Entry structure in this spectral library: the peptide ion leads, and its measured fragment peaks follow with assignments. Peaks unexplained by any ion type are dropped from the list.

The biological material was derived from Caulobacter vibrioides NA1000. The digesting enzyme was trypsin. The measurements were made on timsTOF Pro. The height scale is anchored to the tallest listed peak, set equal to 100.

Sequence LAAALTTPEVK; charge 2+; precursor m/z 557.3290
227.102 → 5.65 "PE internal" | 246.181 → 2.94 "y2" | 256.163 → 33.20 "b3" | 299.206 → 11.82 "a4" | 326.169 → 3.62 "PEV internal" |
327.202 → 36.57 "b4" | 394.230 → 7.29 "y7²⁺" | 412.288 → 15.10 "a5" | 421.240 → 3.28 "y8-NH3²⁺" | 429.200 → 4.01 "TTPE internal" |
440.288 → 5.16 "b5" | 472.274 → 53.37 "y4" | 548.318 → 5.31 "precursor-H2O²⁺" | 555.315 → 8.73 "y5-H2O" | 573.323 → 32.37 "y5" |
656.366 → 5.79 "y6-H2O" | 674.373 → 100.00 "y6" | 769.438 → 4.01 "y7-H2O" | 787.456 → 90.14 "y7" | 858.491 → 67.04 "y8" |
868.481 → 4.20 "b9" | 929.532 → 76.51 "y9" | 1000.566 → 45.12 "y10"
Probability correct: 99%

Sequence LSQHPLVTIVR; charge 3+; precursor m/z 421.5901
211.145 → 2.23 "PL internal" | 257.157 → 3.17 "y2-NH3" | 335.145 → 14.07 "SQH-H2O internal" | 353.159 → 4.55 "SQH internal" | 387.269 → 8.54 "y3" |
399.266 → 8.45 "y7²⁺" | 438.243 → 2.40 "a4" | 466.244 → 6.01 "b4" | 467.799 → 4.55 "y8²⁺" | 471.300 → 3.78 "y4-NH3" |
488.321 → 20.54 "y4" | 524.345 → 3.48 "PLVTI internal" | 566.831 → 4.76 "y10-NH3²⁺" | 570.367 → 6.30 "y5-NH3" | 587.383 → 24.02 "y5" |
676.372 → 5.66 "b6" | 700.472 → 26.76 "y6" | 775.440 → 2.15 "b7" | 779.513 → 10.55 "y7-H2O" | 780.494 → 2.87 "y7-NH3" |
797.522 → 100.00 "y7" | 916.568 → 16.30 "y8-H2O" | 934.584 → 12.14 "y8"
Probability correct: 99%

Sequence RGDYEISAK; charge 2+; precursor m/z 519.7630
305.179 → 3.13 "y3" | 329.155 → 2.78 "b3" | 402.187 → 1.44 "b7-H2O²⁺" | 492.220 → 2.47 "b4" | 510.759 → 2.09 "precursor-H2O²⁺" |
511.255 → 2.42 "precursor-NH3²⁺" | 621.261 → 16.71 "b5" | 706.348 → 4.38 "a6" | 717.319 → 1.64 "b6-NH3" | 734.350 → 7.16 "b6" |
804.348 → 1.57 "b7-NH3" | 821.379 → 4.43 "b7" | 864.417 → 3.86 "y8-H2O" | 892.410 → 6.67 "b8" | 1038.521 → 100.00 "precursor"
Probability correct: 99%